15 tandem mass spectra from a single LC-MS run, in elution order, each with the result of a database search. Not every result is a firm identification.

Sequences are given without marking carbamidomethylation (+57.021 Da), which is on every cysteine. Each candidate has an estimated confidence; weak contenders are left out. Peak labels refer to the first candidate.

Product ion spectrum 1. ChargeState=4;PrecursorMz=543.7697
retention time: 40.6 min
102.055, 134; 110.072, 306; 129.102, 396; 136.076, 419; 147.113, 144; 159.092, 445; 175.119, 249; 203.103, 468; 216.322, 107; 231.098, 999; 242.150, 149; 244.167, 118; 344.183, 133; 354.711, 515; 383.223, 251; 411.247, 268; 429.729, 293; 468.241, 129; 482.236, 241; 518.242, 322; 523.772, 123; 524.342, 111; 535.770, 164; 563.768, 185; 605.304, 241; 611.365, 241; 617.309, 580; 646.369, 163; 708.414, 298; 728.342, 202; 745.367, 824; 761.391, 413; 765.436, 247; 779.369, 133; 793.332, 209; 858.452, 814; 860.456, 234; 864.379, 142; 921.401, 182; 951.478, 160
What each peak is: 175.12 -> y1, 646.37 -> y5, 761.39 -> y6, 860.46 -> y7, 523.77 -> y8++, 605.30 -> y9++, 482.24 -> b11++, 563.77 -> b12++, 102.06 -> imm. E, 110.07 -> imm. H, 136.08 -> imm. Y, 159.09 -> imm. W
Candidates: {"HKEPSGGGGGVYWVDSQQKR": "highly likely"}

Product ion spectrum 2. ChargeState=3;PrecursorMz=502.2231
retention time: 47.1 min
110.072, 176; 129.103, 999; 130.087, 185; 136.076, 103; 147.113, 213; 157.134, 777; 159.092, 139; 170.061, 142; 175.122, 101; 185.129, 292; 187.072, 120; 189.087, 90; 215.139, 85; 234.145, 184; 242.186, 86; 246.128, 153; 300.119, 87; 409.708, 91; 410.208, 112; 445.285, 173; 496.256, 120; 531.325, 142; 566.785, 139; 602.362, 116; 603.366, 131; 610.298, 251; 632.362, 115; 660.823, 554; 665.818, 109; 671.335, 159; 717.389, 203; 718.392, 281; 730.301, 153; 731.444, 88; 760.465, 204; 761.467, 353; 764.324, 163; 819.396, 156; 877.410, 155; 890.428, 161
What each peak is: 147.11 -> y1, 234.15 -> y2, 671.34 -> y6, 129.10 -> y1-H2O, 130.09 -> y1-NH3, 877.41 -> y8-H2O, 110.07 -> imm. H, 136.08 -> imm. Y, 159.09 -> imm. W
Candidates: {"WEYMHSPPENSK": "highly likely"}

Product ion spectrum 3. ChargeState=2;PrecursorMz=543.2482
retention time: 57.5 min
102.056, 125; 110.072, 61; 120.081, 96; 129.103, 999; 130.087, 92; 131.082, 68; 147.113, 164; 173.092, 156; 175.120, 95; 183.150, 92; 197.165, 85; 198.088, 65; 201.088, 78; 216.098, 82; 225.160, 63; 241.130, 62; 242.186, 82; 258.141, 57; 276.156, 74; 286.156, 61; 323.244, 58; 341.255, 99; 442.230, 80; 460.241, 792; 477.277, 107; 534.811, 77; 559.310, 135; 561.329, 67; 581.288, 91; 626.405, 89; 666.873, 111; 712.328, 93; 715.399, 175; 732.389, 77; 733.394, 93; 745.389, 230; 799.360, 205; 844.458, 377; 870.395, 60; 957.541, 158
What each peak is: 175.12 -> y1, 581.29 -> y4, 712.33 -> y5, 799.36 -> y6, 870.40 -> y7, 216.10 -> b3, 198.09 -> b3-H2O, 120.08 -> imm. F
Candidates: {"GGTASMCVFR": "highly likely"}
Probably co-isolated: KLVWVPSEK, 2+, precursor 543.32. Ions: 147.11 -> y1, 242.19 -> b2, 276.16 -> y2, 341.26 -> b3, 460.24 -> y4, 559.31 -> y5, 626.41 -> b5, 745.39 -> y6, 844.46 -> y7, 957.54 -> y8

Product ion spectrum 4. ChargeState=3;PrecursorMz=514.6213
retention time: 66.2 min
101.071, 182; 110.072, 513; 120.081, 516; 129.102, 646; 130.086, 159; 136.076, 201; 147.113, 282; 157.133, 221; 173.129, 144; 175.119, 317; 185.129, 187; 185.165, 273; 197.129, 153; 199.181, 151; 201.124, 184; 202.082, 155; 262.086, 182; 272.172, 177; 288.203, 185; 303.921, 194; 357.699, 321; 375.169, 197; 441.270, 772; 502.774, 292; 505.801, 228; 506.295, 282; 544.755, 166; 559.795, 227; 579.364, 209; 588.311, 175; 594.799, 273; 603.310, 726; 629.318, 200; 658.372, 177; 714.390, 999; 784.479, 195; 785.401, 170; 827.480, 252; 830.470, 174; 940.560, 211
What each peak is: 147.11 -> y1, 714.39 -> y6, 357.70 -> y6++, 827.48 -> y7, 940.56 -> y8, 129.10 -> y1-H2O, 130.09 -> y1-NH3, 101.07 -> a2, 375.17 -> TCI internal
Candidates: {"AGVTCIILPAENRK": "highly likely"}

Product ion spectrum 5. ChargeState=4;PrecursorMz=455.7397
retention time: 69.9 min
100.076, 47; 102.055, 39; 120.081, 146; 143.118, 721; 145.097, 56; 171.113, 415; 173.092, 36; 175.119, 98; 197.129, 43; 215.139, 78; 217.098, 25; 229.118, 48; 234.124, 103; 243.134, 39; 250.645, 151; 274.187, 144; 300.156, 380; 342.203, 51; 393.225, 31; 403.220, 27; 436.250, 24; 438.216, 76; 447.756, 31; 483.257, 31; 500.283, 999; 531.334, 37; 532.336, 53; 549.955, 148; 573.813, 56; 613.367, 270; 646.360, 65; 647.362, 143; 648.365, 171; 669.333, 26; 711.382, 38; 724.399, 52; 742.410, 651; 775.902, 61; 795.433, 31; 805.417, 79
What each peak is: 175.12 -> y1, 393.23 -> y3, 669.33 -> y5, 711.38 -> y11++, 775.90 -> y12++, 549.96 -> y13+++, 173.09 -> b2, 145.10 -> a2, 102.06 -> imm. E, 120.08 -> imm. F
Candidates: {"ATPEERPKLEEFFAR": "highly likely"}

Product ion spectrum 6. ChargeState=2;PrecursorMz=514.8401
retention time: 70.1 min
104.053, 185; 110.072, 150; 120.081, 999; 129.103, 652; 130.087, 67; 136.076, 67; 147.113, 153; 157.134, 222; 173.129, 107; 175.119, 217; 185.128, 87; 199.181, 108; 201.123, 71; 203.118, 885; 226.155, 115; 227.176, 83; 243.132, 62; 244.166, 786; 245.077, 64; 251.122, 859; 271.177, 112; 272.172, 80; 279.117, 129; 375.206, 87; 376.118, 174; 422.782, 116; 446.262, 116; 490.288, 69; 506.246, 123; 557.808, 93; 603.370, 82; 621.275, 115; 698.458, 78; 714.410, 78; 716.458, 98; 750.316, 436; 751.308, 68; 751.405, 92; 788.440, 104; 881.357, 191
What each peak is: 490.29 -> y4, 603.37 -> y5, 716.46 -> y6, 422.78 -> y7++, 185.13 -> b2, 243.13 -> y2-H2O, 698.46 -> y6-H2O, 157.13 -> a2
Candidates: {"ALKLLKTEL": "highly likely"}

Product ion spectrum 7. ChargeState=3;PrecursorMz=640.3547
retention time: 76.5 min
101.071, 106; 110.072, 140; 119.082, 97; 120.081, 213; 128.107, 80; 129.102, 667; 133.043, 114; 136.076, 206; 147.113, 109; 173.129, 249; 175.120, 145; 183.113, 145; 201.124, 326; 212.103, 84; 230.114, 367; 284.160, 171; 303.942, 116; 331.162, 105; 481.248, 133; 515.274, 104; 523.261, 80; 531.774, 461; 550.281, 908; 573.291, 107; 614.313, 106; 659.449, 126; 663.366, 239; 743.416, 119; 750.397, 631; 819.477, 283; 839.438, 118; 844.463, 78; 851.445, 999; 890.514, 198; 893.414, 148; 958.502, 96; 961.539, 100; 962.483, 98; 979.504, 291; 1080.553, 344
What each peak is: 147.11 -> y1, 659.45 -> y6, 819.48 -> y7, 890.51 -> y8, 839.44 -> y16++, 743.42 -> b7, 844.46 -> b8, 958.50 -> b9, 515.27 -> b10++, 129.10 -> y1-H2O, 133.04 -> imm. C(cam)
Candidates: {"KLALDMATNAACASLLKK": "highly likely"}

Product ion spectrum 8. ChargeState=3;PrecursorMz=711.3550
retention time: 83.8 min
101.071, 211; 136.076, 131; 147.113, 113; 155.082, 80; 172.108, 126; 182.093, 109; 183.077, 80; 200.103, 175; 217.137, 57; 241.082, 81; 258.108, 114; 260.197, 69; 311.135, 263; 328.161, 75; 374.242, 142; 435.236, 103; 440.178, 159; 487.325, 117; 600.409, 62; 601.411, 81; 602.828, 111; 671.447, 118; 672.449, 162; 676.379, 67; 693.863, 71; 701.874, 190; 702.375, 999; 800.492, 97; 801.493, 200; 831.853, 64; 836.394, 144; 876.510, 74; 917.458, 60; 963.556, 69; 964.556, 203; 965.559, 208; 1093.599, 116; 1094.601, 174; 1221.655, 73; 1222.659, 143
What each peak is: 435.24 -> y3, 676.38 -> y5, 876.51 -> y7, 258.11 -> b2, 241.08 -> b2-NH3, 101.07 -> imm. Q, 136.08 -> imm. Y
Candidates: {"EQKFETMYAQSLQIPYR": "highly likely"}
Probably co-isolated: QAQEYEALLNIK, 2+, precursor 710.37. Ions: 147.11 -> y1, 200.10 -> b2, 260.20 -> y2, 328.16 -> b3, 374.24 -> y3, 487.33 -> y4, 600.41 -> y5, 671.45 -> y6, 800.49 -> y7, 963.56 -> y8

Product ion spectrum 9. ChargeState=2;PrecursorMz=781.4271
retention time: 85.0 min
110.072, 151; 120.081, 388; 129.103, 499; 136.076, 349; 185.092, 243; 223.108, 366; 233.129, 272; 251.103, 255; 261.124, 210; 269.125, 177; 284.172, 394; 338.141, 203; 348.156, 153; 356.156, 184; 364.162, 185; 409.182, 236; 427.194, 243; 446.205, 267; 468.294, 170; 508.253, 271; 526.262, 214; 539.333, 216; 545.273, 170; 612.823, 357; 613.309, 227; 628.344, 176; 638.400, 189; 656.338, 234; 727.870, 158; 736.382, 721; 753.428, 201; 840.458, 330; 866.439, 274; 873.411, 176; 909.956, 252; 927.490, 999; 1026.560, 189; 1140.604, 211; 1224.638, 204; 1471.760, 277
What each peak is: 129.10 -> y1-H2O
Candidates: {"GLKDGVILCTLMNK": "about even"}
Probably co-isolated: GGPGSAVSPYPSFNVSSDVAALHK, 3+, precursor 782.06. Ions: 269.13 -> b4, 284.17 -> y2, 356.16 -> b5, 427.19 -> b6, 468.29 -> y4, 526.26 -> b7, 539.33 -> y5, 638.40 -> y6, 753.43 -> y7, 840.46 -> y8, 873.41 -> b10, 927.49 -> y9, 1026.56 -> y10, 1140.60 -> y11, 1471.76 -> y14

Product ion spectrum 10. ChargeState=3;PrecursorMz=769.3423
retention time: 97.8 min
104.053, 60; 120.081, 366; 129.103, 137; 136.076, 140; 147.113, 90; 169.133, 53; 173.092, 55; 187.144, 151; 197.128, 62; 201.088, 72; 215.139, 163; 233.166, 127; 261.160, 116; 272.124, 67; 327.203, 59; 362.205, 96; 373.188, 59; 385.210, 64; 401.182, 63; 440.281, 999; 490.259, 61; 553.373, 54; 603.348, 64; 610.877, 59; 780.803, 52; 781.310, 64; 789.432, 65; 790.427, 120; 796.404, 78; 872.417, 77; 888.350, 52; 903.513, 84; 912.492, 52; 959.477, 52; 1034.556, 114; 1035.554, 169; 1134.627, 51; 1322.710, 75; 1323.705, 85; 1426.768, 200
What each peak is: 147.11 -> y1, 780.80 -> y12++, 201.09 -> b2, 272.12 -> b3, 129.10 -> y1-H2O, 401.18 -> b4-H2O, 173.09 -> a2, 104.05 -> imm. M, 120.08 -> imm. F, 781.31 -> y12++ 13C
Candidates: {"EAAFLTIVCM[Oxidation]EEMDDMEKK": "less likely", "EAAFLTIVCMEEM[Oxidation]DDMEKK": "less likely", "EAAFLTIVCMEEMDDM[Oxidation]EKK": "less likely"}

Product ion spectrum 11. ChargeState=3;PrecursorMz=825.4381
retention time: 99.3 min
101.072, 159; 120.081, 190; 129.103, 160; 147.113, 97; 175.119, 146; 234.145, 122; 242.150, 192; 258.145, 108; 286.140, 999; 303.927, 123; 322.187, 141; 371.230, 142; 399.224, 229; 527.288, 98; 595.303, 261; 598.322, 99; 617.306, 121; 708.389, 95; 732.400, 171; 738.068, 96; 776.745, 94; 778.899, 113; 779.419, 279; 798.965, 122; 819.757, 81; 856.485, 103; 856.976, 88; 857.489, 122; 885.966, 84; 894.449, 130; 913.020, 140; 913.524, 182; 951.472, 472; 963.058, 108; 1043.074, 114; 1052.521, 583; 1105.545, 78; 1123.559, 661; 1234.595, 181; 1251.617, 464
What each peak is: 147.11 -> y1, 234.15 -> y2, 798.97 -> y14++, 856.49 -> y15++, 913.02 -> y16++, 738.07 -> y19+++, 129.10 -> y1-H2O, 258.15 -> y5-NH3++, 819.76 -> prec-NH3+++, 101.07 -> imm. Q, 120.08 -> imm. F, 913.52 -> y16++ 13C
Candidates: {"FDQCVLDKLGWVRPDLGQLSK": "highly likely"}

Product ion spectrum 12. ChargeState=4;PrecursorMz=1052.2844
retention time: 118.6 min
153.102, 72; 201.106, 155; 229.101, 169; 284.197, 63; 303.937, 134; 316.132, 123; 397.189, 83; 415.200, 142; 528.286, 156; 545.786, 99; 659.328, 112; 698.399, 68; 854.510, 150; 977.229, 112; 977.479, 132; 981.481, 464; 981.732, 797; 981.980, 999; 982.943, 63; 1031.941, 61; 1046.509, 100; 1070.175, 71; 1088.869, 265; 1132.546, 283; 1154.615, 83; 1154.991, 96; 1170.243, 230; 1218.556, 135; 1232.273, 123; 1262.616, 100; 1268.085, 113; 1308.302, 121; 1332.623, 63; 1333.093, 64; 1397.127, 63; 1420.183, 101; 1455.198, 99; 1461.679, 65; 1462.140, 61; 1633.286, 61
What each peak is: 854.51 -> y8, 1455.20 -> y26++, 1088.87 -> y30+++, 1132.55 -> y31+++, 1170.24 -> y32+++, 1232.27 -> y34+++, 1308.30 -> y36+++, 981.48 -> y36++++, 284.20 -> b3, 698.40 -> b7, 153.10 -> b2-H2O, 316.13 -> PMS internal, 415.20 -> PMSV internal, 528.29 -> PMSVL internal, 659.33 -> PMSVLM internal, 981.73 -> y36++++ 13C, 981.98 -> y36++++ 13C2
Candidates: {"LGIPMSVLMGANIASEVAEEKFCETTIGCKDPAQGQLLK": "about even"}

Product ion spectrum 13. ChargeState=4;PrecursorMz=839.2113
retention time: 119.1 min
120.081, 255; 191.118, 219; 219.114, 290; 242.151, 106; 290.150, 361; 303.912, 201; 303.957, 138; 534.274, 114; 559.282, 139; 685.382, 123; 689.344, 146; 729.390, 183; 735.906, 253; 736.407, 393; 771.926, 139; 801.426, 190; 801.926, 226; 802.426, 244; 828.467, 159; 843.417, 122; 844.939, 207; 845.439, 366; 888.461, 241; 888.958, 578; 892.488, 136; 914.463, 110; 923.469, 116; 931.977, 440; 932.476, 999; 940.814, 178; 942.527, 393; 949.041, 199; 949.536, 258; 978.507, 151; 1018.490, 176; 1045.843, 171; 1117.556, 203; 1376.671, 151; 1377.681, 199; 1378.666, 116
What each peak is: 942.53 -> y8, 771.93 -> y14++, 828.47 -> y15++, 892.49 -> y16++, 949.04 -> y17++, 1018.49 -> b9, 1117.56 -> b10, 559.28 -> b10++, 729.39 -> b13++, 949.54 -> y17++ 13C
Candidates: {"RALAVMSCEVLQVLQLSDTAIIPISHHVPR": "about even"}

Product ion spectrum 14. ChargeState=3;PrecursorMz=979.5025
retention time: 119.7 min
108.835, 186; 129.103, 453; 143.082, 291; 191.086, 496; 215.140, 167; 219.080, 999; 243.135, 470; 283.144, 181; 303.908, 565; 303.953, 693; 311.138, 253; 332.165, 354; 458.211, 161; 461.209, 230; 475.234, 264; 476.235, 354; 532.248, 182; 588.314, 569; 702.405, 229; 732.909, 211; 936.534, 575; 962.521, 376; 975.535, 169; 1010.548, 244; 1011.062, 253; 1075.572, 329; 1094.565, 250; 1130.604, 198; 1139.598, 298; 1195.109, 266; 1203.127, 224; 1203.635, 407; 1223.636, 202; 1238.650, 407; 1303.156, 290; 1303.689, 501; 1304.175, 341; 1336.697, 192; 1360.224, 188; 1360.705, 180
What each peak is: 1094.57 -> y10, 1223.64 -> y11, 1336.70 -> y12, 732.91 -> y13++, 1010.55 -> y18++, 1203.13 -> y21++, 1238.65 -> y22++, 1303.16 -> y23++, 219.08 -> b2, 332.17 -> b3, 461.21 -> b4, 532.25 -> b5, 129.10 -> y1-H2O, 1130.60 -> y20-NH3++, 191.09 -> a2, 1203.64 -> y21++ 13C
Candidates: {"SMLEAQQEALEELKLESAELYAEAIK": "highly likely"}

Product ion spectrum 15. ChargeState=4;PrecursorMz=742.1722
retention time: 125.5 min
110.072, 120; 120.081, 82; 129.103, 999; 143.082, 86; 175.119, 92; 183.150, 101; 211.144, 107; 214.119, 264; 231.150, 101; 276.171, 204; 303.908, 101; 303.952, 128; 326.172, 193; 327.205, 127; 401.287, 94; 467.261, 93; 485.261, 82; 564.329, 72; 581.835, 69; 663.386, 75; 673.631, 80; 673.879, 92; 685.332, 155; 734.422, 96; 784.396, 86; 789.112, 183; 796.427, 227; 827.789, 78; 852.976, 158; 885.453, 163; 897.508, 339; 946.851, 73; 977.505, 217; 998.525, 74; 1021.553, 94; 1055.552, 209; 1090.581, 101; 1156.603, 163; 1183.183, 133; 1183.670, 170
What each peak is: 175.12 -> y1, 401.29 -> y3, 663.39 -> y5, 734.42 -> y6, 977.51 -> y8, 1090.58 -> y9, 796.43 -> y13++, 852.98 -> y14++, 1021.55 -> y17++, 1183.18 -> y20++, 789.11 -> y20+++, 897.51 -> y23+++, 276.17 -> b2, 581.84 -> b10++, 326.17 -> PLD internal, 110.07 -> imm. H, 120.08 -> imm. F
Candidates: {"KFPLDPLITHVLPFEKINEAFDLLR": "almost certain"}

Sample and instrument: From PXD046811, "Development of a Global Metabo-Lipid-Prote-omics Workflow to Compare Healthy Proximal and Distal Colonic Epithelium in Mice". The sample was obtained from Mus musculus. Experimental condition: genotype: wild type; health: healthy. The protein sample was treated with trypsin for digestion. Instrument: Q Exactive HF-X (fragmentation by HCD).